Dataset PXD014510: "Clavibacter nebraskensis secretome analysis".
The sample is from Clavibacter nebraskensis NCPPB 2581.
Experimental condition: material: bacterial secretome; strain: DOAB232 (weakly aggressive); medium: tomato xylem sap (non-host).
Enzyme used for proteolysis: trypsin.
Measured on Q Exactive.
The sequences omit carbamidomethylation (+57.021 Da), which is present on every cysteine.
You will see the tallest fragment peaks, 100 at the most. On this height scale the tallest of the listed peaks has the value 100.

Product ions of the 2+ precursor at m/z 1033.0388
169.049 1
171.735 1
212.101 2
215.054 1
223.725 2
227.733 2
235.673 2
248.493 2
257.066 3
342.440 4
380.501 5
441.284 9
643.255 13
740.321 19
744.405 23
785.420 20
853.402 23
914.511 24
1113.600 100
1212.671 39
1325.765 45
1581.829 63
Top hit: NPEAEAQLVAQGIAEQLAGR
Confidence in the match: 0.90
PTMs: none
Backbone bonds with an ion: 6 of 19
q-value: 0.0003
From protein: Small ribosomal subunit protein uS3 (rpsC, A0AAI8ZK66)
Residues: 112-131
Species: Clavibacter nebraskensis
Measured neutral mass: 2064.063 Da
Residues the ladder does not order: N1-P2, E3-Q7, A10-Q11, G12-I13, A14-R20
Interpreted peaks:
1113.60  y11+
1325.77  y13+
1212.67  y12+
914.51  y9+
853.40  b8+
744.41  y7+
740.32  b7+
212.10  b2+